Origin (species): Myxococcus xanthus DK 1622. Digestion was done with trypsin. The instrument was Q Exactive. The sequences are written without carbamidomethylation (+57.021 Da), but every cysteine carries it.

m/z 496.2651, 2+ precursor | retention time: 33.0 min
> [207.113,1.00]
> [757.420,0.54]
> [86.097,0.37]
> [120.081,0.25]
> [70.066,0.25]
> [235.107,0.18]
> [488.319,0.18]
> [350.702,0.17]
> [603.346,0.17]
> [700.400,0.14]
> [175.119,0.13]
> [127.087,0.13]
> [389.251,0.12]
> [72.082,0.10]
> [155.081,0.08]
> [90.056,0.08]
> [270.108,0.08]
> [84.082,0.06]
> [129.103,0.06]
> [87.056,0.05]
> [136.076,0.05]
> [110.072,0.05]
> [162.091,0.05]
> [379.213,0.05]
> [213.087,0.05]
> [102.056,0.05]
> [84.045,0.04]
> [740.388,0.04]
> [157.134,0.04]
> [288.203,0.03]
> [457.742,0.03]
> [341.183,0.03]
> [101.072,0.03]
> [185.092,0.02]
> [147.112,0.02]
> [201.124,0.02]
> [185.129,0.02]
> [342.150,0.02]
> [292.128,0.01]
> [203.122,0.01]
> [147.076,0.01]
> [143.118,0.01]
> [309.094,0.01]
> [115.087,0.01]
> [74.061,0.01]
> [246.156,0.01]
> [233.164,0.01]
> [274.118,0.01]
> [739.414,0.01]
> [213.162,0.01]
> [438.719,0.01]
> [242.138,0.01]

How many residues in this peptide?
Its length is 9 residues.

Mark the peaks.
175.119 y1, 288.203 y2, 389.251 y3, 488.319 y4, 603.346 y5, 700.400 y6, 350.702 y6++, 757.420 y7, 379.213 y7++, 235.107 b2, 292.128 b3, 739.414 y7-H2O, 740.388 y7-NH3, 274.118 b3-H2O, 207.113 a2, 127.087 internal GP-CO, 155.081 internal GP, 185.092 internal PD-CO, 201.124 internal VT, 213.087 internal PD, 270.108 internal GPD, 70.066 imm. P, 72.082 imm. V, 74.061 imm. T, 86.097 imm. L/I, 120.081 imm. F

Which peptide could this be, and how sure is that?
SFGPDVTLR
Confidence: very high

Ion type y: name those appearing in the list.
y1, y2, y3, y4, y5, y6 and y7.

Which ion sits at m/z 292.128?
The ion b3 gives the peak at m/z 292.128; it corresponds to the first 3 residues (SFG), charge 1+.

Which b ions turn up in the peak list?
b2 and b3.